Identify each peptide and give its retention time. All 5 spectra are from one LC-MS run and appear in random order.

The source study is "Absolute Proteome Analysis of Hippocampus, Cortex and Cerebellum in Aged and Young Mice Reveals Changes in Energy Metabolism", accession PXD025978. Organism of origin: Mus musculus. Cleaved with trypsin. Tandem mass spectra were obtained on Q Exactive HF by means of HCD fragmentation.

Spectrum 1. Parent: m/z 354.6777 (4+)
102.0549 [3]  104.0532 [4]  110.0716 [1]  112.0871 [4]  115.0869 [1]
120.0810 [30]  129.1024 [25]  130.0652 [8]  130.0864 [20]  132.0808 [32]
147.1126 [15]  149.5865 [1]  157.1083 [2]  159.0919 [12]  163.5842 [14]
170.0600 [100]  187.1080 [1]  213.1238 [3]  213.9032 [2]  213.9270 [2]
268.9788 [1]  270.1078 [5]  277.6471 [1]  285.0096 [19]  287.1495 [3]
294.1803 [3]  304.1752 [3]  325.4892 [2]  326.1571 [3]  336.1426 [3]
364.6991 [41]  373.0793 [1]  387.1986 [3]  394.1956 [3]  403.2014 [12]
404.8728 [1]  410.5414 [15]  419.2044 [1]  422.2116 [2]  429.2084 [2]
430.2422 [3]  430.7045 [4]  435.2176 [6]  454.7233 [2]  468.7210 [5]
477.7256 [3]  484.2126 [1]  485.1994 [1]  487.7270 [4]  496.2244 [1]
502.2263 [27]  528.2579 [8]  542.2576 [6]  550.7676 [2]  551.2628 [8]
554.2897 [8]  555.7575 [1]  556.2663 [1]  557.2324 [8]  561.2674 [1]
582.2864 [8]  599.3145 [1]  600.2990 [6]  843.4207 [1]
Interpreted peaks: y1 +K 147.1126; y2 +F 294.1803; y5^2 +FRM 364.6991; y6 +D 843.4207; y6^2 422.2116; y9^3 +RTE 410.5414; y1-H2O 129.1024; y1-NH3 130.0864; y7-H2O^2 477.7256; y8-H2O^2 528.2579; b2-NH3 326.1571; b2-NH3^2 163.5842; b5-NH3^2 336.1426; b7-NH3^2 487.7270; RTE internal 387.1986; DFR internal 419.2044; FRM internal 435.2176; RTED internal 502.2263; FRMF internal 582.2864; Imm-E 102.0549; Imm-M 104.0532; Imm-R-NH3 112.0871; Imm-F 120.0810; Imm-W 159.0919
Match: WRTEDFRMFK [99%]
tR = 61.4 min

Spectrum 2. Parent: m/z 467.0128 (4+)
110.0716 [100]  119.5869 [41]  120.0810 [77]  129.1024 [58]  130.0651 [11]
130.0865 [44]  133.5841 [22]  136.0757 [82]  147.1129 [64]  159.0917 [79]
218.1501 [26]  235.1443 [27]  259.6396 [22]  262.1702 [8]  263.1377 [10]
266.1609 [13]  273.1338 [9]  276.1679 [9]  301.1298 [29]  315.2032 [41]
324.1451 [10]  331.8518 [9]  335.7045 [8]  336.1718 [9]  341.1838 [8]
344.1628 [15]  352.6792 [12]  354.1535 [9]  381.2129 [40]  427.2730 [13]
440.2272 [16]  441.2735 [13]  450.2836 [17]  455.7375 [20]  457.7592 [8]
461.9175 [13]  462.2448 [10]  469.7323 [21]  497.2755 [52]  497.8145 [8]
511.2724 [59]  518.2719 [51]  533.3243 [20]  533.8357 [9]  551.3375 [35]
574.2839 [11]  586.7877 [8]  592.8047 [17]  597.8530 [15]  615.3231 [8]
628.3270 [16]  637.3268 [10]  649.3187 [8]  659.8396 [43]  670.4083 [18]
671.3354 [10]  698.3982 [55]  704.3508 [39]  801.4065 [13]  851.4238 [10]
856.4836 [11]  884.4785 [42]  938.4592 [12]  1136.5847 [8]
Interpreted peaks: y1 +K 147.1129; y2 +A 218.1501; y3 +P 315.2032; y6 +SGD 574.2839; y7 +P 671.3354; y7^2 336.1718; y14^3 497.2755; b2 +YV 263.1377; b7^2 441.2735; b8^2 +L 497.8145; b10^2 +AE 597.8530; y1-H2O 129.1024; y1-NH3 130.0865; a2 235.1443; Imm-H 110.0716; Imm-Y 136.0757
Match: YVLIRVHLAEPSGDPAK [99%]
tR = 65.9 min

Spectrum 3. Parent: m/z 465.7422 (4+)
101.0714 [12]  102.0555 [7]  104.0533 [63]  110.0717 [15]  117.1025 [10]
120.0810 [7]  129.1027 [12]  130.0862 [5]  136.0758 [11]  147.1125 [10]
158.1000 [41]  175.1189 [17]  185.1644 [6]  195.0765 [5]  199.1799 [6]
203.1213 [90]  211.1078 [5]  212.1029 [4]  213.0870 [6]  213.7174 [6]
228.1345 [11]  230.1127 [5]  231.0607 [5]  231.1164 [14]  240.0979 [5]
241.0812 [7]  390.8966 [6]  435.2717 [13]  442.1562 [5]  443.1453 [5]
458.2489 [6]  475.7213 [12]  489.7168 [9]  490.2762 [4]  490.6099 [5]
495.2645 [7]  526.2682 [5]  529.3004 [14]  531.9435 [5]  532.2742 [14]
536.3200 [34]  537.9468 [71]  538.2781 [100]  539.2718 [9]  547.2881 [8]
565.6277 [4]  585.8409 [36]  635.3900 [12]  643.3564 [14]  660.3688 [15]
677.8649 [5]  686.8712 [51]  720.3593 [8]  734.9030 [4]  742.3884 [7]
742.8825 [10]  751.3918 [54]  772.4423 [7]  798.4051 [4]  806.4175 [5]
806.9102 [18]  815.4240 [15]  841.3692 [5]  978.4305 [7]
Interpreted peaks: y1 +R 175.1189; y3 +FL 435.2717; y4 +T 536.3200; y5 +V 635.3900; y6 +H 772.4423; y8^2 +ER 529.3004; y9^2 +L 585.8409; y9^3 390.8966; y10^2 +D 643.3564; y11^2 +S 686.8712; y11^3 458.2489; y12^2 +E 751.3918; y13^2 +Q 815.4240; b2 +MV 231.1164; y11-H2O^2 677.8649; y12-H2O^2 742.3884; y12-NH3^2 742.8825; y13-H2O^2 806.4175; y13-NH3^2 806.9102; a2 203.1213; VQ internal 228.1345; Imm-Q 101.0714; Imm-E 102.0555; Imm-M 104.0533; Imm-H 110.0717; Imm-F 120.0810
Match: MVQESDLERHVTFLR [99%]
tR = 67.1 min

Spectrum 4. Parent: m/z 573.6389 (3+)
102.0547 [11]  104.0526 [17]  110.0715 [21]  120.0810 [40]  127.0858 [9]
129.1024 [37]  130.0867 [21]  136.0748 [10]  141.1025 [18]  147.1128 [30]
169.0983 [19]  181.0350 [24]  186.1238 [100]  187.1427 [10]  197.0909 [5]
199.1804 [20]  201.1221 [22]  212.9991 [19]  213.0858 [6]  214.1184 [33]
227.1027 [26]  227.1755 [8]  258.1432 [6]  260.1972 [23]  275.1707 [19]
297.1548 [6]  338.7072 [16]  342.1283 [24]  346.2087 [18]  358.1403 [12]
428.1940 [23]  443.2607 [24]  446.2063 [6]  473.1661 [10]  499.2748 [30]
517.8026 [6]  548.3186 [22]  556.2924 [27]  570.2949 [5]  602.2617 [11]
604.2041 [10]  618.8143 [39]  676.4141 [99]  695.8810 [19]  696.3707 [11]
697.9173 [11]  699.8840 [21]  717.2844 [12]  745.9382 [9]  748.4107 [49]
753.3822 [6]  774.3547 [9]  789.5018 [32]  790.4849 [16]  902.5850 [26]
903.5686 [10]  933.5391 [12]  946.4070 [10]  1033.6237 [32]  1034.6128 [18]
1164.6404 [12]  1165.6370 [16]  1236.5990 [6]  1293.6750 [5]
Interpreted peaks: y1 +K 147.1128; y5 676.4141; y5^2 338.7072; y6 +L 789.5018; y7 +L 902.5850; y8 +M 1033.6237; y11^2 +PEM 695.8810; y12^2 +D 753.3822; b2 +NV 214.1184; y1-H2O 129.1024; y1-NH3 130.0867; b2-NH3 197.0909; a2 186.1238; DPE internal 342.1283; PEM internal 358.1403; DPEM internal 473.1661; Imm-E 102.0547; Imm-M 104.0526; Imm-Y 136.0748
Match: NVDPEMMLLPYLRK [98%]
tR = 100.6 min

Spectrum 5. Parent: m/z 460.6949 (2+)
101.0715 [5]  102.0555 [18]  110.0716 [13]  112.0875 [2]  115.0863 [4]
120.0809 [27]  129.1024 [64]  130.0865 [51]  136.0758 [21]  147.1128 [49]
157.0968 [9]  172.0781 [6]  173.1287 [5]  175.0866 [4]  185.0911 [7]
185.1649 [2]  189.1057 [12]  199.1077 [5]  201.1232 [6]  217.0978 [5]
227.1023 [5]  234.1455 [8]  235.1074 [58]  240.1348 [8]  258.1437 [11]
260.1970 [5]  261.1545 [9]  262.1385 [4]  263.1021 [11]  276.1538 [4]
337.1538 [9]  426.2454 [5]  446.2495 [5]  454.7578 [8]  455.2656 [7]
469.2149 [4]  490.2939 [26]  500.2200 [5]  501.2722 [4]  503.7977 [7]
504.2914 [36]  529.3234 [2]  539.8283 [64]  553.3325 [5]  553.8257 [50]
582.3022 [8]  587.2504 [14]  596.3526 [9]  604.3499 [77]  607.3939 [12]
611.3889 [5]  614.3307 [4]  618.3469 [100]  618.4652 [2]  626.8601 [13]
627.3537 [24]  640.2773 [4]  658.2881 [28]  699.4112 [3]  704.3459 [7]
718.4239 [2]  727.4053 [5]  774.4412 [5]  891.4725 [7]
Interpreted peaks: y1 +K 147.1128; y2 +S 234.1455; y3 +C 337.1538; y4 +Y 500.2200; y5 +S 587.2504; y6 +A 658.2881; b2 +DF 263.1021; y1-H2O 129.1024; y1-NH3 130.0865; y6-H2O 640.2773; a2 235.1074; Imm-F 120.0809; Imm-Y 136.0758
Match: DFASYCSK [99%]
tR = 45.4 min